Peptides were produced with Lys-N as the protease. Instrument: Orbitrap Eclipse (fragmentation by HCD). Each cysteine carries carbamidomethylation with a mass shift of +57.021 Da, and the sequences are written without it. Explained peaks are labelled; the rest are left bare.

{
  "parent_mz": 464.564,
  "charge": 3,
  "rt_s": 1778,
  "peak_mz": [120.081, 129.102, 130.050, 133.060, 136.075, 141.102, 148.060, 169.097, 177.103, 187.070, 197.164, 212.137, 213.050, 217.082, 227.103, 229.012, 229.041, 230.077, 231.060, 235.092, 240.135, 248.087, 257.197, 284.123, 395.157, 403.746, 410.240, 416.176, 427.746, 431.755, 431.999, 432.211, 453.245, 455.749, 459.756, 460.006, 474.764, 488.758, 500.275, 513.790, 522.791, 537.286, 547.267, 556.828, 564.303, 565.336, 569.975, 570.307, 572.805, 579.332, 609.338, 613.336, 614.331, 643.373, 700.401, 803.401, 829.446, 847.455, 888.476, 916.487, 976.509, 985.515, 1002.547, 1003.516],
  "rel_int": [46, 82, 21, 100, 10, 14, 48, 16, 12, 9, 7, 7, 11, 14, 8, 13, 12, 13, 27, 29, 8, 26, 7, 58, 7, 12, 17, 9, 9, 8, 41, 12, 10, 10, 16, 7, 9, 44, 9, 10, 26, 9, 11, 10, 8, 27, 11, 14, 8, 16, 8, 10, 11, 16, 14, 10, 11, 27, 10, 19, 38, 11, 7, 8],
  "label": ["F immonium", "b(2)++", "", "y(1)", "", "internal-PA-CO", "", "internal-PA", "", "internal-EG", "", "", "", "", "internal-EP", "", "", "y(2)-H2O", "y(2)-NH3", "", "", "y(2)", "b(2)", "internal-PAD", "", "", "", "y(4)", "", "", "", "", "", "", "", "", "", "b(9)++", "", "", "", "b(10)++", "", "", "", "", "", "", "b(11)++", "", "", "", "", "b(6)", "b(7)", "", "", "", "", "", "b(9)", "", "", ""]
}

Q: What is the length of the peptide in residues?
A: It has 13 residues.

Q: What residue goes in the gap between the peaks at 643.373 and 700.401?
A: The match is glycine (G): gap 57.028, residue mass 57.021.

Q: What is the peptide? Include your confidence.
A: KKGTVEGFEPADN (confidence 99%)

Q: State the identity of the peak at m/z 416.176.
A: Peak at m/z 416.176, assigned y(4): the last 4 residues (PADN), charge 1+.

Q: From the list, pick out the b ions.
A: b2, b6, b7, b9, b10 and b11.

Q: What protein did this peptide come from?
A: Signal recognition particle 14 kDa protein (SRP14, P37108), residues 42 to 54.

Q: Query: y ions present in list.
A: y1, y2 and y4.